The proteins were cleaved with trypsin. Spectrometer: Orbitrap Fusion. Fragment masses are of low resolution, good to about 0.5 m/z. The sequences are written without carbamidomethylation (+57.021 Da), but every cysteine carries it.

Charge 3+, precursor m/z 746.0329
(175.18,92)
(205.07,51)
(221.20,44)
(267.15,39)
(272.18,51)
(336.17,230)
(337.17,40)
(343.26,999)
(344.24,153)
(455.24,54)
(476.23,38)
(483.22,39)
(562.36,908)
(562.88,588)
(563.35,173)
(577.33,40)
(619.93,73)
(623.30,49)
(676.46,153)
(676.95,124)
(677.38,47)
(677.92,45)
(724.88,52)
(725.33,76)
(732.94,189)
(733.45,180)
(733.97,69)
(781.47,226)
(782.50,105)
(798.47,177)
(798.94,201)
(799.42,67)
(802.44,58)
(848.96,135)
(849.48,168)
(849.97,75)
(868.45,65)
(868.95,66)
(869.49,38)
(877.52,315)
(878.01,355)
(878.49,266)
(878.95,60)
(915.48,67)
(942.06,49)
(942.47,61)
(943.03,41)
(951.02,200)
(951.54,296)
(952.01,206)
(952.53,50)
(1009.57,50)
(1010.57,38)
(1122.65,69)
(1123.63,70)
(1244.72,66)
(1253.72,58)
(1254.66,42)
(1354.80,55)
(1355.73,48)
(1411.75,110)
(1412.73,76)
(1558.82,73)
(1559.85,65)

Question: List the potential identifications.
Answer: M[Oxidation]GMFGTMIIDPAIRPMDPAR
Certainty: 85%
Close rivals: MGM[Oxidation]FGTMIIDPAIRPMDPAR - 10%
These differ only in where the modification sits.

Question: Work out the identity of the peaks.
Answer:
175.18	y1
205.07	b2
336.17	b3
343.26	y3
455.24	a4
483.22	b4
562.36	y10²⁺
619.93	y11²⁺
623.30	b6-H2O
676.46	y12²⁺
732.94	y13²⁺
798.47	y14²⁺
848.96	y15²⁺
877.52	y16²⁺
942.06	y17-H2O²⁺
951.02	y17²⁺
1009.57	y9-NH3
1010.57	y9-NH3 isotope
1123.63	y10

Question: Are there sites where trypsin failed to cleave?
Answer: No, none.

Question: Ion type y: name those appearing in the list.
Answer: y1, y3, y10, y11, y12, y13, y14, y15, y16 and y17.

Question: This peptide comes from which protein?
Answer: Copper-containing nitrite reductase (Nmar_1354, A9A2L1), residues 157 to 176.